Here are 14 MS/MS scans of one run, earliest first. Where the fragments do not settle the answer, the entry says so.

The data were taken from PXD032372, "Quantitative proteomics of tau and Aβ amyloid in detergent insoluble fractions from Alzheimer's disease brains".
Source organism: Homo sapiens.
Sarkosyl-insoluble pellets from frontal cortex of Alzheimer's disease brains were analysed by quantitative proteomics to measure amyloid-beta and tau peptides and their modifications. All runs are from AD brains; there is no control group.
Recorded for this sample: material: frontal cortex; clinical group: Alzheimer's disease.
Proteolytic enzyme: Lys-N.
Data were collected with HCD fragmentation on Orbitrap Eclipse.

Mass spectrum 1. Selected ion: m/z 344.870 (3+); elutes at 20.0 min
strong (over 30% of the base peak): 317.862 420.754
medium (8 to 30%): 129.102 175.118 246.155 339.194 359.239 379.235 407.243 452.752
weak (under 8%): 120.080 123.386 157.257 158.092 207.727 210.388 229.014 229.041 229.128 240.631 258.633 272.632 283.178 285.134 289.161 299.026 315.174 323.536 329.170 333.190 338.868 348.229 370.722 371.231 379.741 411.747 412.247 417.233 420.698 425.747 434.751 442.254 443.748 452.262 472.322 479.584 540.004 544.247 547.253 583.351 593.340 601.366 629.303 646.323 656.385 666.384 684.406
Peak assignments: {"158.092": "y1-NH3", "175.118": "y1", "229.128": "y2-NH3", "246.155": "y2", "272.632": "b4-NH3 2+", "323.536": "prec-CH4SO 3+", "329.170": "b5-NH3 2+", "338.868": "prec-H2O 3+", "339.194": "prec-NH3 3+", "359.239": "y3", "370.722": "y6-NH3 2+", "379.235": "y6 2+", "420.754": "y7-CH4SO 2+", "443.748": "y7-H2O 2+", "452.752": "y7 2+", "472.322": "y4", "544.247": "b4-NH3", "583.351": "y5-H2O", "601.366": "y5"}
First choice: KM(+15.99)RELLAR - confident

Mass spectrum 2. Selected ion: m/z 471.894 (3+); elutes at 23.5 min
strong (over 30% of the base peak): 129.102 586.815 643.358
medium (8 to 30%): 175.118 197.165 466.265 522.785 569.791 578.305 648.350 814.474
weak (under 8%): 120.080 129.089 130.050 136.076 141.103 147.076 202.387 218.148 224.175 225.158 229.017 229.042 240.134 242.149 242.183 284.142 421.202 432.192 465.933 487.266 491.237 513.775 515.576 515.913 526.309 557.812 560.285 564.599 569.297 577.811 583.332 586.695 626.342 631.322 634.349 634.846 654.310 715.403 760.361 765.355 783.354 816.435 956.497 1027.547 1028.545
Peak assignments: {"130.050": "y1-NH3", "136.076": "Y immonium", "147.076": "y1", "560.285": "b5", "631.322": "b6", "654.310": "y5", "760.361": "b7", "783.354": "y6"}
First choice: KC(+57.02)LSAAEEKYSQ - likely or KLC(+57.02)SAAEEKYSQ - unlikely
These differ by one swap of neighbours.

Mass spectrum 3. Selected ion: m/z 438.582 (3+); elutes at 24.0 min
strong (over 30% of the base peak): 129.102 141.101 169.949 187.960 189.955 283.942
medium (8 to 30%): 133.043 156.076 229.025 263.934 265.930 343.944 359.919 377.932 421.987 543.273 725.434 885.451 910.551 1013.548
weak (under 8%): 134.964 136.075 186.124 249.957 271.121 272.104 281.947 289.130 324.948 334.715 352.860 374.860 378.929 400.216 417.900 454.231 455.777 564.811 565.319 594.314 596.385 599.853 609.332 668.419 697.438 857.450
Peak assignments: none
First choice: none found

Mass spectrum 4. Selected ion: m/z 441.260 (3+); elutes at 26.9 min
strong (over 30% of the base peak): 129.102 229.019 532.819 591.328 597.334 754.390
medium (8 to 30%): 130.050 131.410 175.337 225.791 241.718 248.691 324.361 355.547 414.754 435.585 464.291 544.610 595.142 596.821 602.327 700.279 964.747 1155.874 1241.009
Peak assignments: {"355.547": "y9 3+", "414.754": "y7 2+", "435.585": "prec-NH3 3+", "464.291": "y8 2+", "532.819": "y9 2+", "597.334": "y10 2+"}
First choice: KEHVIEALRRA - probable

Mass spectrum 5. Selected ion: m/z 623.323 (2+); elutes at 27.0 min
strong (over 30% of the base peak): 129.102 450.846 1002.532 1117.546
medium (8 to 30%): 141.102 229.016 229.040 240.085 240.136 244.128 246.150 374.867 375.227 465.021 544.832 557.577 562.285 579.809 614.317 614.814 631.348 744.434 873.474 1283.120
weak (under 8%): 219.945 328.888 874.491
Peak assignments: {"244.128": "b2", "562.285": "b9-NH3 2+", "614.317": "prec-H2O 2+", "614.814": "prec-NH3 2+", "631.348": "y5", "744.434": "y6", "873.474": "y7", "1117.546": "y9"}
First choice: KDEEIQQLRS - confident

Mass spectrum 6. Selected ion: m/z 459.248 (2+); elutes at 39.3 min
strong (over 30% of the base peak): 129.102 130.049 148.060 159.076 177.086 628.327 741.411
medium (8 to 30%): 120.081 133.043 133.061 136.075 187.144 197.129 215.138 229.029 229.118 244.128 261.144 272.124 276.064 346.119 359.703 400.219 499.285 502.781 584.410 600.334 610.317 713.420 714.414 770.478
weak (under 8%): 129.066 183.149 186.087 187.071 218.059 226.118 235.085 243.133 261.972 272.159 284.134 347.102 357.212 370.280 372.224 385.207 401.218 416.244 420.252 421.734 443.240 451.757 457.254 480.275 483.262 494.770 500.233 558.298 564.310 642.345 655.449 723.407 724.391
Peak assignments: {"159.076": "y2-H2O", "177.086": "y2", "226.118": "b2-H2O", "244.128": "b2", "272.124": "internal DGV", "272.159": "y3-H2O", "372.224": "a4", "385.207": "internal GVVE", "400.219": "b4", "421.734": "b8 2+", "499.285": "b5", "600.334": "a6", "610.317": "b6-H2O", "628.327": "b6", "713.420": "a7", "723.407": "b7-H2O", "724.391": "b7-NH3", "741.411": "b7"}
First choice: KDGVVEITG - probable
Further peaks fit a co-eluting peptide: KKITIADC(+57.02)GQLE [z=3] - y1 148.060, y2 261.144, b3 370.280, b5 584.410, b6 655.449, b7 770.478

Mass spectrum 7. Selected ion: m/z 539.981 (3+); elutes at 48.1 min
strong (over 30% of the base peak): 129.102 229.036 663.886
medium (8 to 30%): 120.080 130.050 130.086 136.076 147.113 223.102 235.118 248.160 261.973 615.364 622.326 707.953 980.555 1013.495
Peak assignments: {"129.102": "y1-H2O", "130.086": "y1-NH3", "136.076": "Y immonium", "147.113": "y1", "248.160": "y2", "615.364": "y11 2+", "663.886": "y12 2+"}
First choice: KYPGIQTRVLDVTK - probable

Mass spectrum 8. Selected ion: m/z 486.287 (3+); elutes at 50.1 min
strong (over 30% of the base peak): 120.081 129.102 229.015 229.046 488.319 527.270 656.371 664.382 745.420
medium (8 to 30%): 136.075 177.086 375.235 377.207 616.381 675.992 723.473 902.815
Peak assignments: {"375.235": "y3", "488.319": "y4", "616.381": "y5", "656.371": "y11-NH3 2+", "745.420": "y6"}
First choice: KLKDVQEQLSRL - probable

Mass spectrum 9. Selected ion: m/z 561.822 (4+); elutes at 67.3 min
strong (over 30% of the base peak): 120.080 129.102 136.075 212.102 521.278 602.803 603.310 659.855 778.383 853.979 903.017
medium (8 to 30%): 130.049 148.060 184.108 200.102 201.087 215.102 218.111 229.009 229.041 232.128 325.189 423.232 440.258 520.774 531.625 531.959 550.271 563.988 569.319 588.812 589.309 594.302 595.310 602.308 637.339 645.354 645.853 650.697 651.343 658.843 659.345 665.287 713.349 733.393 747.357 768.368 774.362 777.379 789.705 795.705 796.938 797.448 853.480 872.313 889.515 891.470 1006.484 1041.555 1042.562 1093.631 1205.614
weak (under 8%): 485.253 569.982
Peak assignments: {"423.232": "y4-NH3", "440.258": "y4", "531.625": "b16 3+", "531.959": "b16 3+ 13C", "569.319": "b17 3+", "796.938": "b16 2+", "797.448": "b8", "853.480": "b17 2+", "853.979": "b17 2+ 13C", "903.017": "b18 2+", "1093.631": "b11"}
First choice: KVSPRAASPAKPSSLDLVPNLP - possible

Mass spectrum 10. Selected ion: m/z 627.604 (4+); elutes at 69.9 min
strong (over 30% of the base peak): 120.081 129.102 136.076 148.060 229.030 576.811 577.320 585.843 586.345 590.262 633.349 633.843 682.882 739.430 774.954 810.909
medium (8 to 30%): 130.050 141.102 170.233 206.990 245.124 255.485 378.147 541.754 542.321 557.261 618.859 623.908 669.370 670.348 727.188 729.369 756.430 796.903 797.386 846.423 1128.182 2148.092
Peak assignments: {"576.811": "b10 2+", "633.349": "b11 2+", "682.882": "b12 2+", "739.430": "b13 2+", "774.954": "b14 2+", "846.423": "y9"}
First choice: KELQRQASPNIVIALAGNKADLAS - probable

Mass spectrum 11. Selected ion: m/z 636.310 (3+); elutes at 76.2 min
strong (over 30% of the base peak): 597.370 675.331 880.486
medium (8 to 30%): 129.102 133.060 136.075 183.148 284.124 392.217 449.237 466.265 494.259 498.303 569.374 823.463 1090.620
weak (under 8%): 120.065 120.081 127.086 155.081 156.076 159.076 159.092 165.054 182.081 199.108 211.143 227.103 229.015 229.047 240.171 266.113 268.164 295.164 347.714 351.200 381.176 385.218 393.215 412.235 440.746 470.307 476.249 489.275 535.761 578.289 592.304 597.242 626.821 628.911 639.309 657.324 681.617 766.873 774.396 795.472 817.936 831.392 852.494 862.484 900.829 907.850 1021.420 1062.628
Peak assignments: {"120.081": "F immonium", "133.060": "y1", "211.143": "b2-NH3", "535.761": "b9 2+", "592.304": "b10 2+", "626.821": "b11-H2O 2+", "766.873": "b13 2+", "831.392": "b14 2+"}
First choice: KVDEFVTHNLSFDEIN - likely

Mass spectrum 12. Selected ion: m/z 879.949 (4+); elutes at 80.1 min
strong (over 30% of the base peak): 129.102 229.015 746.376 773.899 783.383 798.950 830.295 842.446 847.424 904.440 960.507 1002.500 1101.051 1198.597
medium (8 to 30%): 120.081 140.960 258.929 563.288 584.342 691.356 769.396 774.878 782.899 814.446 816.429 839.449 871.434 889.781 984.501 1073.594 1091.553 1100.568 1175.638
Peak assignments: {"120.081": "F immonium", "584.342": "b5", "773.899": "y15 2+", "814.446": "b7", "984.501": "b9-H2O", "1002.500": "b9", "1091.553": "y21-H2O 2+", "1100.568": "y21 2+", "1101.051": "b20 2+"}
First choice: KNEIVTETSPFAPAFLQPDDKKSLQQTSGPATA - possible

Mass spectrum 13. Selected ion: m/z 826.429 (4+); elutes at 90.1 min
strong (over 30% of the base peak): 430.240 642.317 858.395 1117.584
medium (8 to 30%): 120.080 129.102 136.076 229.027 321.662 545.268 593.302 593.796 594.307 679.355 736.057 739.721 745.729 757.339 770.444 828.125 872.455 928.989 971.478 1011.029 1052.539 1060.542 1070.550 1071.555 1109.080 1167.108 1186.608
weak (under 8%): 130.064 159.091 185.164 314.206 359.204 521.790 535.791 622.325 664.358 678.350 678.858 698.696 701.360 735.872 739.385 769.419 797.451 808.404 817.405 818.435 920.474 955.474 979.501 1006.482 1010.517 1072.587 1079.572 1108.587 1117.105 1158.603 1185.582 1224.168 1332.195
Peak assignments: {"136.076": "Y immonium", "159.091": "W immonium", "314.206": "internal TLV", "321.662": "y6 2+", "359.204": "y3", "430.240": "y4", "535.791": "b9 2+", "545.268": "y5", "593.302": "b10 2+", "642.317": "y6", "678.350": "b12 2+", "735.872": "b13 2+", "757.339": "y7", "797.451": "b7", "858.395": "y8", "971.478": "y9", "1052.539": "y10-H2O", "1060.542": "b19 2+", "1070.550": "y10", "1071.555": "y10 13C", "1108.587": "b20-NH3 2+", "1109.080": "b20-NH3 2+ 13C", "1117.105": "b20 2+", "1185.582": "b10"}
First choice: KNRPTSISWDGLDSGKLYTLVLTDPDAPSR - probable

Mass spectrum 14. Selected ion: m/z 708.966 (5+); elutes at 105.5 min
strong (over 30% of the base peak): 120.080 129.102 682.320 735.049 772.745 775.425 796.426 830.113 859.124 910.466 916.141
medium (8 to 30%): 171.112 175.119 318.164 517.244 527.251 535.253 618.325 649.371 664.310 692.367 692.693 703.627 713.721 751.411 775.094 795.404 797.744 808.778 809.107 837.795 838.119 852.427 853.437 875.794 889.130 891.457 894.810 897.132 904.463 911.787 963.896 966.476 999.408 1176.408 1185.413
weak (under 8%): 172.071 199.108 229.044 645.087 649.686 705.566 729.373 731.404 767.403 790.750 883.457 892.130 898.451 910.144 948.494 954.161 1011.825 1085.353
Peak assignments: {"120.080": "F immonium", "171.112": "internal IG", "172.071": "internal GN", "175.119": "y1", "517.244": "b5-H2O", "527.251": "b10 2+", "535.253": "b5", "618.325": "b6-CH4SO", "664.310": "b6-H2O", "682.320": "b6", "692.367": "y16 3+", "705.566": "prec-NH3 5+", "731.404": "b7-CH4SO", "735.049": "y17 3+", "772.745": "y18 3+", "795.404": "b7", "796.426": "y19 3+", "830.113": "y20 3+", "852.427": "b8", "853.437": "b8 13C", "859.124": "y21 3+", "897.132": "y22 3+", "916.141": "y23 3+", "966.476": "b9"}
First choice: KM(+15.99)SATFIGNSTAIQELFKRISEQFTAM(+15.99)FRR - probable